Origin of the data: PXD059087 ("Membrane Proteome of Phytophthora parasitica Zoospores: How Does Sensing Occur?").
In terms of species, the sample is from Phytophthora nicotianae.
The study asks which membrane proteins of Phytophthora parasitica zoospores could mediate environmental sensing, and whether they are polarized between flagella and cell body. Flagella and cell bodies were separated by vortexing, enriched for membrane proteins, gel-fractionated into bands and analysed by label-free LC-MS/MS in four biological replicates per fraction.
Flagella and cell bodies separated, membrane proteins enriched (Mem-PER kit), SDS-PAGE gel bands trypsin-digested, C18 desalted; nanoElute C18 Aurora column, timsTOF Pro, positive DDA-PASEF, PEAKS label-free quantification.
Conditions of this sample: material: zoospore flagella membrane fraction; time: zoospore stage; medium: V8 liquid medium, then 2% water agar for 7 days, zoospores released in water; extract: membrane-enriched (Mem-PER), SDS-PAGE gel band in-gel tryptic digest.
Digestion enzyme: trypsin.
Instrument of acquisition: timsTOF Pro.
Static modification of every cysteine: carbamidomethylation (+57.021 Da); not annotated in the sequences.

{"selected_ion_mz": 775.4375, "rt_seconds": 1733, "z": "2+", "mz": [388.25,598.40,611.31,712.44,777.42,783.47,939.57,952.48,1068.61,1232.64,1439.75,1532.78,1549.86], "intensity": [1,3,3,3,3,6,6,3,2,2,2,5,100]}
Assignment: (pyro)-QKELEGVANPILQK
Estimated probability: 90%
Next best: none in contention
Formula: C69H116N18O22; Theoretical neutral mass: 1548.8512 Da; Intensity explained: 92%; Backbone bonds with an ion: 6 of 13; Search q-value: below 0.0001; Observed mass: 1548.860 Da; Residues whose order the peaks leave open: Q1-L4, G6-V7, P10-I11, L12-K14
Assigned peaks: 388.25 (y3); 598.40 (y5); 712.44 (y6); 783.47 (y7); 939.57 (y9); 1068.61 (y10); 611.31 (b5); 952.48 (b9); 1549.86 (precursor)